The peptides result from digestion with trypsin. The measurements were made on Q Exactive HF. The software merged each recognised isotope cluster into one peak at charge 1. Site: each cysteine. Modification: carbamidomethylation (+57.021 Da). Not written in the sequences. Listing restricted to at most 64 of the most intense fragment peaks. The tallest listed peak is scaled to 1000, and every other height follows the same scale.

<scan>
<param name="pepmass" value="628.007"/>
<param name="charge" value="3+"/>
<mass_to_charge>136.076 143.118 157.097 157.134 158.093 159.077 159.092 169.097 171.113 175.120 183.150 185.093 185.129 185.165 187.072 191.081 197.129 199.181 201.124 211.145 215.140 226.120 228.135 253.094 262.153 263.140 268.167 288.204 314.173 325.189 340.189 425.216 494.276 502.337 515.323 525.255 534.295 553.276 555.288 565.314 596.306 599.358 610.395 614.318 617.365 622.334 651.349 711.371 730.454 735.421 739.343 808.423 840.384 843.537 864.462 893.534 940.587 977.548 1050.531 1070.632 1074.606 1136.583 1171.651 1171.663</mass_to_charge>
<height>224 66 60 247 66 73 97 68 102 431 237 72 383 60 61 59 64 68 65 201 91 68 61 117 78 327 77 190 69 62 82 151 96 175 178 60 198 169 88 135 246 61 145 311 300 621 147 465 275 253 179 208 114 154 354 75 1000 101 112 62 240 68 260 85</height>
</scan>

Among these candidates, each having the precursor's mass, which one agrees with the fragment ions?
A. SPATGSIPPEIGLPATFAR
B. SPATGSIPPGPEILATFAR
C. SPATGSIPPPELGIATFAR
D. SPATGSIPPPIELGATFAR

D
Matched b and y ions per candidate: 10 for A, 9 for B, 11 for C and 13 for D.

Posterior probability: 99%
Interpreted peaks:
157.097 → a2
158.093 → y1-NH3
175.120 → y1
185.093 → b2
228.135 → a3
340.189 → int. PIE
494.276 → y4
534.295 → int. PPPIE
565.314 → y5
596.306 → b7-H2O
614.318 → b7
622.334 → y6
711.371 → b8
735.421 → y7
808.423 → b9
864.462 → y8
977.548 → y9
1074.606 → y10
1171.651 → y11